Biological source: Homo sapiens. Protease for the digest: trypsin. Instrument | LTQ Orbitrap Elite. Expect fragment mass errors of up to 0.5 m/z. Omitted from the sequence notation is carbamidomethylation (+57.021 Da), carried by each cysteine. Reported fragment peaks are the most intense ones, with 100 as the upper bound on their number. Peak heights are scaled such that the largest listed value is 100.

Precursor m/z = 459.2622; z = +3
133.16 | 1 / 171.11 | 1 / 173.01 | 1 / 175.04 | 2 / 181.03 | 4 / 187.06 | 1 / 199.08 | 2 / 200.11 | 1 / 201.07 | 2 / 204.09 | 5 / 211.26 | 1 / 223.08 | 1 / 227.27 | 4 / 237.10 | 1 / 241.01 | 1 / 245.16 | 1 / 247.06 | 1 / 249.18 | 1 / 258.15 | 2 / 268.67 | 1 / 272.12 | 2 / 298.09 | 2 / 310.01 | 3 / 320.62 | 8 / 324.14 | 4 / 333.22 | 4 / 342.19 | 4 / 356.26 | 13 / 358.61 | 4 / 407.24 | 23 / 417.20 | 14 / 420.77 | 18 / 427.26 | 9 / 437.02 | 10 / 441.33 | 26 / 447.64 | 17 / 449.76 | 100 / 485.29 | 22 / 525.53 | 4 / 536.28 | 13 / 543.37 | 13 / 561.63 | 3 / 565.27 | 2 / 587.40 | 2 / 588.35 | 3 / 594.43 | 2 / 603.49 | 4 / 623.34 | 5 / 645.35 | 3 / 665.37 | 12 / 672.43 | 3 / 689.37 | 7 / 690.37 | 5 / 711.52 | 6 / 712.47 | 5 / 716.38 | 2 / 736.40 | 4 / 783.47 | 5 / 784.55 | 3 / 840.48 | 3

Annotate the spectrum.
* 407.24 = y3
* 204.09 = y3²⁺
* 536.28 = y4
* 665.37 = y5
* 736.40 = y6
* 417.20 = y7²⁺
* 603.49 = y10²⁺
* 171.11 = b2
* 333.22 = b3
* 543.37 = b5
* 320.62 = b6²⁺
* 711.52 = b7
* 356.26 = b7²⁺
* 840.48 = b8
* 420.77 = b8²⁺
* 485.29 = b9²⁺

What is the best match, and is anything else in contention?
VAR[Label:13C(6)]PLPAEEPER[Label:13C(6)]
Match confidence: 0.99

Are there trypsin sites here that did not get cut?
Missed cleavages: none.

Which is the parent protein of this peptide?
DNA (cytosine-5)-methyltransferase 1 (DNMT1, P26358), residues 213 to 224.